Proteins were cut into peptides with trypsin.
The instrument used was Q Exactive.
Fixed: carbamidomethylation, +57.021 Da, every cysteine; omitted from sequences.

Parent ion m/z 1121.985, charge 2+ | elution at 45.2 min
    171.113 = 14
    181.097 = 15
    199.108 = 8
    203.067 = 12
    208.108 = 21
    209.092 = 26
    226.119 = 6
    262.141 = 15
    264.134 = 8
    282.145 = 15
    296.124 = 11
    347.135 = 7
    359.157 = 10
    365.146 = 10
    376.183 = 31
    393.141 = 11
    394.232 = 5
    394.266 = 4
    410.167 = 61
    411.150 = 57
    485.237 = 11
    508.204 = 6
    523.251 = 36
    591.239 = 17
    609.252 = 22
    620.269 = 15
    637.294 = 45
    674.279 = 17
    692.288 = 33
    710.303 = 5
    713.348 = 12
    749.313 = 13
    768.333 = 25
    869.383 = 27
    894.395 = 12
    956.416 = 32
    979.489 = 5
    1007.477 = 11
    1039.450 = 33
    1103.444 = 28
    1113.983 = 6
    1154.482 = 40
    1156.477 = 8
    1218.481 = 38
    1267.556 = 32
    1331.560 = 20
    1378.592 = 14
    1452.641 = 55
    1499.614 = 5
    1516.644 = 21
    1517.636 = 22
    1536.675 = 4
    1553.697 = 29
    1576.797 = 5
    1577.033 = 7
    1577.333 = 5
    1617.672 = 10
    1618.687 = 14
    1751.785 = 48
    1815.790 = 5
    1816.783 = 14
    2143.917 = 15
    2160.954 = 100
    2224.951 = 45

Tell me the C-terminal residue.
Lysine (K).

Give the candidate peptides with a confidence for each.
QPSDPTTGQIDM(+15.99)STMNFNDK (near certain)

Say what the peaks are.
171.11 [PT-CO internal] | 181.10 [PT-H2O internal] | 199.11 [PT internal] | 203.07 [SD internal] | 208.11 [b2-H2O] | 209.09 [b2-NH3] | 226.12 [b2] | 262.14 [y2] | 296.12 [b3-NH3] | 347.14 [TMN internal] | 359.16 [y3-NH3] | 376.18 [y3] | 410.17 [b4-H2O] | 411.15 [b4-NH3] | 485.24 [PTTGQ internal] | 508.20 [b5-NH3] | 523.25 [y4] | 609.25 [b6-NH3] | 620.27 [y5-NH3] | 637.29 [y5] | 710.30 [b7-NH3] | 768.33 [y6] | 869.38 [y7] | 894.40 [b9-H2O] | 956.42 [y8] | 1007.48 [b10-H2O] | 1039.45 [y9-CH4SO] | 1103.44 [y9] | 1154.48 [y10-CH4SO] | 1218.48 [y10] | 1267.56 [y11-CH4SO] | 1331.56 [y11] | 1452.64 [y13-CH4SO] | 1499.61 [y13-NH3] | 1516.64 [y13] | 1517.64 [y13 iso1] | 1553.70 [y14-CH4SO] | 1751.79 [y16-CH4SO] | 1815.79 [y16]

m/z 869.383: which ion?
The peak at m/z 869.383 is the ion y7, which here means the last 7 residues (TMNFNDK), charge 1+.

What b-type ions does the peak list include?
b2.